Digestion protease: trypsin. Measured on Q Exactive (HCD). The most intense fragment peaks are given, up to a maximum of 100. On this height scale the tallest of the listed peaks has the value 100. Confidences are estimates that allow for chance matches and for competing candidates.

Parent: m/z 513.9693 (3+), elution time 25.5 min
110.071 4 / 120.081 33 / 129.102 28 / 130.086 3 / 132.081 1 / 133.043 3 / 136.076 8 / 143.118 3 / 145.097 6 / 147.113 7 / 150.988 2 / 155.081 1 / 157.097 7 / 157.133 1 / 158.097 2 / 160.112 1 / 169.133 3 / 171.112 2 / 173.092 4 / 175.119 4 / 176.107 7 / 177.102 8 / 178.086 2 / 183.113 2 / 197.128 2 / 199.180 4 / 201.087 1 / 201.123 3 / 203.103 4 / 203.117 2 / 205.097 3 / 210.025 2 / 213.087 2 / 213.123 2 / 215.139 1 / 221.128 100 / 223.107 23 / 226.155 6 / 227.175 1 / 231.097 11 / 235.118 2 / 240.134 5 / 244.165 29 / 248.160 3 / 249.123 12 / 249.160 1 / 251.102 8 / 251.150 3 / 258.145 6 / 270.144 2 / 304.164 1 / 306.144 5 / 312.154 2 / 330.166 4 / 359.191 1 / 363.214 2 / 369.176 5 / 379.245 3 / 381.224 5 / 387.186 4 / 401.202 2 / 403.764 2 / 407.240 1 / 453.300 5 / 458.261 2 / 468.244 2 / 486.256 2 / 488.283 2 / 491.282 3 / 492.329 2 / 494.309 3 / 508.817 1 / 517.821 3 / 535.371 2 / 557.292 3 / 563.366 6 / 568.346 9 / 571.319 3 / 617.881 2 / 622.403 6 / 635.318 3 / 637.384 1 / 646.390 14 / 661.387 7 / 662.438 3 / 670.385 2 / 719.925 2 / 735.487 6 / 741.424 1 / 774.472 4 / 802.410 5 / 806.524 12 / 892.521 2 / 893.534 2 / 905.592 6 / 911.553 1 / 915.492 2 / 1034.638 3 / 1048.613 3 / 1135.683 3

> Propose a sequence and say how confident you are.
TFGVTEVAIKLHPK (very high, 99%)

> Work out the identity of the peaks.
m/z 110.07: Imm-H
m/z 120.08: Imm-F
m/z 129.10: y1-18
m/z 130.09: y1-17
m/z 143.12: int VA-28
m/z 147.11: y1
m/z 157.10: int GV
m/z 171.11: int VA
m/z 177.10: int FG-28
m/z 183.11: int VT-18
m/z 201.12: int VT
m/z 203.10: int TE-28
m/z 205.10: int FG
m/z 213.09: int TE-18
m/z 221.13: a2
m/z 226.16: y2-18
m/z 231.10: int TE
m/z 235.12: int HP
m/z 240.13: int GVT-18
m/z 244.17: y2
m/z 249.12: b2
m/z 251.15: int LH
m/z 258.15: int GVT
m/z 304.16: int FGV
m/z 306.14: b3
m/z 312.15: int VTE-18
m/z 330.17: int VTE
m/z 363.21: y3-18
m/z 379.25: int KLH
m/z 381.22: y3
m/z 387.19: int GVTE
m/z 401.20: int TEVA
m/z 403.76: y7^2+
m/z 453.30: y8^2+
m/z 492.33: int IKLH
m/z 494.31: y4
m/z 508.82: y9-18^2+
m/z 517.82: y9^2+
m/z 568.35: y10^2+
m/z 617.88: y11^2+
m/z 622.40: y5
m/z 637.38: y12-18^2+
m/z 646.39: y12^2+
m/z 719.93: y13^2+
m/z 735.49: y6
m/z 806.52: y7
m/z 905.59: y8
m/z 1034.64: y9
m/z 1135.68: y10